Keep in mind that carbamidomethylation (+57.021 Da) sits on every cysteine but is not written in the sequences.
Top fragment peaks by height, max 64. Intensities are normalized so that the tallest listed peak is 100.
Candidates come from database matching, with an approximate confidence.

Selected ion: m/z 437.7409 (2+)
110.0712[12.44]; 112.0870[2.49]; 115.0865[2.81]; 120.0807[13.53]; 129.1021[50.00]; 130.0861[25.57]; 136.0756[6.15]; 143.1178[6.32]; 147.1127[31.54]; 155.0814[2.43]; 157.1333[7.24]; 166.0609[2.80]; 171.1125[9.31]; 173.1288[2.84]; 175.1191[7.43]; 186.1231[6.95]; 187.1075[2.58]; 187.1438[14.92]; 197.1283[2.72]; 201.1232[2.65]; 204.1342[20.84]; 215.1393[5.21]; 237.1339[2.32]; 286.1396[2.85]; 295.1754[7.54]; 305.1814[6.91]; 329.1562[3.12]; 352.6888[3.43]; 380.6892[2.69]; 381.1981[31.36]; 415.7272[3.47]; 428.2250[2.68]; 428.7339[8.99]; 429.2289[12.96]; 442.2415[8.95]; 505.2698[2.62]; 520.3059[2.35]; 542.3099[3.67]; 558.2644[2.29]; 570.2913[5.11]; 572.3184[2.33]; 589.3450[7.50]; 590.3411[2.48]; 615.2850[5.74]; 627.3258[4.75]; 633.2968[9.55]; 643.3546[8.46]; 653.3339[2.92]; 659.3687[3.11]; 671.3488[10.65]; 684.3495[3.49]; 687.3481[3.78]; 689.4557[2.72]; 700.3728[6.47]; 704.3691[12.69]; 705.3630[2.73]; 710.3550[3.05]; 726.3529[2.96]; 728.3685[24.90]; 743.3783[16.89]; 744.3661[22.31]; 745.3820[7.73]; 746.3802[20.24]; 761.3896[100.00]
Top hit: IGDRQTGK
Chance of being right: 99%
Next best: none in contention
Chemical formula: C35H63N13O13 | Monoisotopic mass: 873.4668 Da | Intensity explained: 73% | Backbone bonds with an ion: 7 of 7 | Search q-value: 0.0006 | Cleavage: one end was not made by the enzyme
Ion assignments: y7 at 761.3896; y1-H2O at 129.1021; y1 at 147.1127; y7 2+ at 381.1981; y1-NH3 at 130.0861; b7 at 728.3685; y7-NH3 at 744.3661; y2 at 204.1342; y7-H2O at 743.3783; precursor-NH3 2+ at 429.2289; y6 at 704.3691; b6 at 671.3488; b2 at 171.1125; precursor-H2O 2+ at 428.7339; b4 at 442.2415; a6 at 643.3546; y5 2+ at 295.1754; y5 at 589.3450; y2-H2O at 186.1231; y3 at 305.1814; a7 at 700.3728; a2 at 143.1178; y6-NH3 at 687.3481; y6 2+ at 352.6888; int GDR at 329.1562; b7-H2O at 710.3550; b6-H2O at 653.3339; b3 at 286.1396; y2-NH3 at 187.1075; imm(R-NH3) at 112.0870; y5-NH3 at 572.3184

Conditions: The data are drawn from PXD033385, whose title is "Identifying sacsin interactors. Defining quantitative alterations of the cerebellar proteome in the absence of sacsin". Species in the dataset: Homo sapiens and Mus musculus. The sample: strain: C57BL/6; material: cerebellum; genotype: wild type; extract: whole tissue lysate (8 M urea); method: Orbitrap Exploris 480. Digestion enzyme: trypsin. Precursor fragmentation: HCD.